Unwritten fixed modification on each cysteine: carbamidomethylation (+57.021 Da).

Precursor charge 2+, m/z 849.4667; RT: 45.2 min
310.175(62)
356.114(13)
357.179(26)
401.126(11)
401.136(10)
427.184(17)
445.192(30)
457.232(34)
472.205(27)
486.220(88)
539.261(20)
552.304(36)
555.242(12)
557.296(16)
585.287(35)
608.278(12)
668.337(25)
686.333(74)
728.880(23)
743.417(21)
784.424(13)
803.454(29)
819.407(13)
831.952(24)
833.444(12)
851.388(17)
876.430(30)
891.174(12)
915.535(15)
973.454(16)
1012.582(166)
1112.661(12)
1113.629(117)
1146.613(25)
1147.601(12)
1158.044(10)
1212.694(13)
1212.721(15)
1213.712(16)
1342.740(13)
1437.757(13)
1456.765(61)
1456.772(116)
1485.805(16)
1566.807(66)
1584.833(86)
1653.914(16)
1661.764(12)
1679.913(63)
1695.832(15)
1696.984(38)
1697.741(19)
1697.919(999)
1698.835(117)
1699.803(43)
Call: LQDEVTPLHILEYK - secure, 99%
Calculated monoisotopic mass: 1696.9036 Da
Mass error: +9.0 ppm
Backbone bonds with an ion: 9 of 13
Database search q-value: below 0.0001
Species: Chryseobacterium nematophagum
Neutral mass: 1696.919 Da
Residues whose order the peaks leave open: L8-I10, L11-E12, Y13-K14
Peak identities: 310.175 (y2); 552.304 (y4); 915.535 (y7); 1012.582 (y8); 1113.629 (y9); 1212.694 (y10); 1456.765 (y12); 728.880 (y12 2+); 1584.833 (y13); 357.179 (b3); 486.220 (b4); 585.287 (b5); 686.333 (b6); 1146.613 (b10); 784.424 (y6-H2O); 1566.807 (y13-H2O); 557.296 (a5); 1697.919 (parent); 445.192 (internal DEVT); 472.205 (internal QDEV)

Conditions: In terms of species, the sample is from Chryseobacterium nematophagum. Recorded for this sample: material: culture supernatant (secreted proteins); time: overnight culture; extract: TCA precipitation. Proteins were digested with trypsin. Tandem mass spectra were obtained on timsTOF HT.